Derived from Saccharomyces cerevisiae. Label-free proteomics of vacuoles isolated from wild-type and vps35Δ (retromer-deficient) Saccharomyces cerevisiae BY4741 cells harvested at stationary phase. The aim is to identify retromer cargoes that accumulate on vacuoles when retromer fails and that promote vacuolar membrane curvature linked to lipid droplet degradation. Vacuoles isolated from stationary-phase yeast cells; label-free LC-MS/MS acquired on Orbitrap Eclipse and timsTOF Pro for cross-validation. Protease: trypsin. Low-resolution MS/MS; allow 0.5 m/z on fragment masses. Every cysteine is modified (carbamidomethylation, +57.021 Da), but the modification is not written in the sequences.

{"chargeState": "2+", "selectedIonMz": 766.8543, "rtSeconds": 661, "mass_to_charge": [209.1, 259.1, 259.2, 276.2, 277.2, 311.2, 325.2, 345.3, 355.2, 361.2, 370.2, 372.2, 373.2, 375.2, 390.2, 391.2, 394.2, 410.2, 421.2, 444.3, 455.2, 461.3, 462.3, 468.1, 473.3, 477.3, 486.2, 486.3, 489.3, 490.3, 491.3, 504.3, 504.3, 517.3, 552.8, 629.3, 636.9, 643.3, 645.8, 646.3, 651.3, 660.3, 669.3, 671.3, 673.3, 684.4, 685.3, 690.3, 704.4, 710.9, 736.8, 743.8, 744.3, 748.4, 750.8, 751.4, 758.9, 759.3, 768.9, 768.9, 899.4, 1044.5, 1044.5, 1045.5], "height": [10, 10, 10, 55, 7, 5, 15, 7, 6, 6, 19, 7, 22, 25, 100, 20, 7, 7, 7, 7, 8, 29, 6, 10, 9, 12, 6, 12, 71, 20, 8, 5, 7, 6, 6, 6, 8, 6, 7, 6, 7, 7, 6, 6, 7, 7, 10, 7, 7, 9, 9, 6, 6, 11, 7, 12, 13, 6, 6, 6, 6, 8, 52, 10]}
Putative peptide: FQNVPEQGEEPMK (0.99)
Mods: none; Calculated mass: 1531.6977 Da; Share of listed intensity explained: 55%; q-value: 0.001; Source protein: Nucleoporin NUP60 (NUP60, P39705); Residues: 332-344; Observed mass: 1531.694 Da; Specificity: one end was not made by the enzyme; Order not fixed by the main ion series: F1-Q2, P5-Q7, G8-E9, P11-K13
Identified fragments: 259.2 (b2-NH3), 276.2 (b2), 372.2 (b3-H2O), 373.2 (b3-NH3), 375.2 (y3), 390.2 (b3), 391.2 (b3 iso1), 461.3 (a4), 486.3 (y4-H2O), 489.3 (b4), 490.3 (b4 iso1), 504.3 (y4), 629.3 (y11++), 673.3 (y6-NH3), 690.3 (y6), 1044.5 (y9), 1045.5 (y9 iso1)